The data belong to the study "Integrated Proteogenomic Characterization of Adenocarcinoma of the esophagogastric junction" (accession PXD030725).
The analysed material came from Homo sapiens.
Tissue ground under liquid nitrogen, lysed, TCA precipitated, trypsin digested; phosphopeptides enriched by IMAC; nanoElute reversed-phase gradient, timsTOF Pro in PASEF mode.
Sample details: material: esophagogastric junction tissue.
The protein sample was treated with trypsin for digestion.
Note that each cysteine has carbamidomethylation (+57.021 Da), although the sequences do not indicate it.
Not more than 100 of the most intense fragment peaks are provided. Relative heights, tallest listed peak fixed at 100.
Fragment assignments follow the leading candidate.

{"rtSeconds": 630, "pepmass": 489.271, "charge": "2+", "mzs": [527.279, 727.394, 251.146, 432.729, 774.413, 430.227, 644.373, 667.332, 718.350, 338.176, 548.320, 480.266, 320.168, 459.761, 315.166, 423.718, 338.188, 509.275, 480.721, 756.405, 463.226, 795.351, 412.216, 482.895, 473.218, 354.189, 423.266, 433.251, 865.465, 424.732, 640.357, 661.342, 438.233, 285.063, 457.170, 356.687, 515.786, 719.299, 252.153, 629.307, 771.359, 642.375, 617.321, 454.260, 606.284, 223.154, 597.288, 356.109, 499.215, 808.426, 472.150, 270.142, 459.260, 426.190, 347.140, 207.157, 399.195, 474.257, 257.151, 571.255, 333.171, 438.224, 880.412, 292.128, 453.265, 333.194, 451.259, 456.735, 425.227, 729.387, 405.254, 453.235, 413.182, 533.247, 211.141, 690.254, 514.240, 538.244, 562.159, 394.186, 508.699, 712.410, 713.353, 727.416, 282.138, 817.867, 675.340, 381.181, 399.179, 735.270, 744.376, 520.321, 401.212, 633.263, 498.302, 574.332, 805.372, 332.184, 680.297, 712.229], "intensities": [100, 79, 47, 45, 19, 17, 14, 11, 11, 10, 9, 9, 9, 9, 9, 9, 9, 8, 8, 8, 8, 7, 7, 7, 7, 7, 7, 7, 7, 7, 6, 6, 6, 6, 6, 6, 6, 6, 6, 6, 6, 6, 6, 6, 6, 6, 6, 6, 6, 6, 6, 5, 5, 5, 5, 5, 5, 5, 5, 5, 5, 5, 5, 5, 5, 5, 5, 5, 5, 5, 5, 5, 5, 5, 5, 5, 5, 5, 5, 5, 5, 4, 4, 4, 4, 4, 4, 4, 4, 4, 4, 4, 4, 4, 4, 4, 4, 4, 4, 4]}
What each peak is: y3 333.171; y4 430.227; y5 527.279; y6 640.357; y7 727.394; y8++ 432.729; b2 251.146; b3 338.188; b4 451.259; b5 548.320; b7 774.413; y3-H2O 315.166; y4-H2O 412.216; y5-H2O 509.275; y8-H2O++ 423.718; b3-H2O 320.168; b4-H2O 433.251; b7-H2O 756.405; a2 223.154; a4 423.266; a5 520.321; prec-H2O++ 480.266; LP internal 211.141
Rank 1: IHSLPPEGK [very strong, 99%]
Matched intensity: 50%
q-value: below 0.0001
Protein: Cytochrome c oxidase subunit 8A, mitochondrial (COX8A, P10176)
Species: Homo sapiens
Measured neutral mass: 976.527 Da
Order not shown by the fragments: G8-K9